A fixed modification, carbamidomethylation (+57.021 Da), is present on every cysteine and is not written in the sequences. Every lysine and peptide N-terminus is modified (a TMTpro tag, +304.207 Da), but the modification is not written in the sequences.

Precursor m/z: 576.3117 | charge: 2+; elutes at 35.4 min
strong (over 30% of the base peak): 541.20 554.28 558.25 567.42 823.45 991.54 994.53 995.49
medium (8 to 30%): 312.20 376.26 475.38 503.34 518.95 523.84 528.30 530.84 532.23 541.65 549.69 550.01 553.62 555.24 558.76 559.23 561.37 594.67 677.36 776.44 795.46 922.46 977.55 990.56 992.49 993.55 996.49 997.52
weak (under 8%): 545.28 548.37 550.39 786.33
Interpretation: AVTSCPGR, probability 95%
Modifications: only the fixed ones
Elemental formula: C41[13C]7H83N13[15N]2O15S
Calculated monoisotopic mass: 1150.6089 Da
Error: -0.1 ppm
Intensity explained: 27%
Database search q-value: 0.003
Species: Streptomyces formicae
Peaks accounted for: 312.20: y3-NH3, 376.26: b1, 475.38: b2, 548.37: a3, 567.42: precursor-H2O++, 677.36: y6, 776.44: y7, 795.46: a5, 823.45: b5, 977.55: b7

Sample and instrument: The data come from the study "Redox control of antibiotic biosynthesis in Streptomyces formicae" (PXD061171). The sample material stems from Streptomyces formicae. Sample details: material: whole-cell biomass; medium: SFM agar; time: 5 days growth. Digestion was done with trypsin. Spectra from Orbitrap Eclipse, fragmentation method CID. Fragment tolerance: 0.5 m/z.